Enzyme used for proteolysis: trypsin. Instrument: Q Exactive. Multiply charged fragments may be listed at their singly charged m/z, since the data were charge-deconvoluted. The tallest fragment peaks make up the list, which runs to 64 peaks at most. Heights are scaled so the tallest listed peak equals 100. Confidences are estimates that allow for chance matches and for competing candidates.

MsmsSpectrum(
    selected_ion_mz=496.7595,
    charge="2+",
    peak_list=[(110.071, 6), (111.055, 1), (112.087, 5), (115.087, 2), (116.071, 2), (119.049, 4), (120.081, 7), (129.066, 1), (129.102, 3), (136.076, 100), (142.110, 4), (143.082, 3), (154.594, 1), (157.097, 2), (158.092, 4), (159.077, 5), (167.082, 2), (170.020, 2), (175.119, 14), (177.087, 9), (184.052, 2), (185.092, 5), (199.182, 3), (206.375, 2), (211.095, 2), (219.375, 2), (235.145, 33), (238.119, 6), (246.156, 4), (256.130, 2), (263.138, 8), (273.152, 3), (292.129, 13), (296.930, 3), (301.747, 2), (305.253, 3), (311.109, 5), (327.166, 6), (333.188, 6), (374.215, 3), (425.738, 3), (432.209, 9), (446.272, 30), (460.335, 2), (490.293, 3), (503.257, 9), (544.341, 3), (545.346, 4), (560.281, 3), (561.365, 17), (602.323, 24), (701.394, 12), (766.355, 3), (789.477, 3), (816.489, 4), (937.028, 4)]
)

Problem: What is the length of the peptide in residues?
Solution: Residue count: 9.

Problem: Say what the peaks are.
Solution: 175.119 y1 +R | 246.156 y2 +A | 374.215 y3 +Q | 503.257 y4 +E | 602.323 y5 +V | 701.394 y6 +V | 129.066 b2 +AG | 292.129 b3 +Y | 158.092 y1-NH3 | 111.055 b2-H2O | 235.145 internal YV-CO | 263.138 internal YV | 112.087 imm. R-NH3 | 136.076 imm. Y

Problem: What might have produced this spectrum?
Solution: AGYVVEQAR, 0.99

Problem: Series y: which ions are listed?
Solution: y1, y2, y3, y4, y5 and y6.